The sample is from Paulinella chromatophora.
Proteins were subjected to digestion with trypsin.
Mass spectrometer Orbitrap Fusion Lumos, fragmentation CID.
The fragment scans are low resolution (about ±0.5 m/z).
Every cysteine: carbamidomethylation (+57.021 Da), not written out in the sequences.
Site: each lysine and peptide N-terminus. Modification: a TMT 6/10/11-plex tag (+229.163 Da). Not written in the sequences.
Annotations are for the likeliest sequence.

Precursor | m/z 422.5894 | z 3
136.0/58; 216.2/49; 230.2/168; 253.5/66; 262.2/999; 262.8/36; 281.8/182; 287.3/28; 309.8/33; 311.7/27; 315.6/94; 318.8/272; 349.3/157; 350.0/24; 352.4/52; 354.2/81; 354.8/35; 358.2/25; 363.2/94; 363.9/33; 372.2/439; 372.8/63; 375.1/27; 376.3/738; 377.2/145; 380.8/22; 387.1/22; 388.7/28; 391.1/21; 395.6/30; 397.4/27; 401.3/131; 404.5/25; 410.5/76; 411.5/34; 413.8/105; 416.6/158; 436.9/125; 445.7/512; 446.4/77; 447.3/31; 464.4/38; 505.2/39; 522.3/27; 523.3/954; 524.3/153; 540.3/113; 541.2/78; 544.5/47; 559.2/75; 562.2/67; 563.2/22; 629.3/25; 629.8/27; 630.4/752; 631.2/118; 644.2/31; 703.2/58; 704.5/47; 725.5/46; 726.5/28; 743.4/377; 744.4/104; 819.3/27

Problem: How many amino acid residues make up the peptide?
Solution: It has 7 residues.

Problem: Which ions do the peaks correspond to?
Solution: {"y2²⁺": 262.2, "y2": 523.3, "b4": 630.4, "y1": 376.3, "b6²⁺": 445.7, "b5²⁺": 372.2, "b5": 743.4, "y3²⁺": 318.8, "prec-H2O³⁺": 416.6, "y2 M+1": 524.3, "y1 M+1": 377.2, "b6-H2O²⁺": 436.9, "b4 M+1": 631.2, "b5 M+1": 744.4, "b5-H2O²⁺": 363.2, "b4²⁺": 315.6, "y4²⁺": 354.2, "b3": 559.2}

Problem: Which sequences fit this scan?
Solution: TIDALM(ox)K
Confidence: 0.98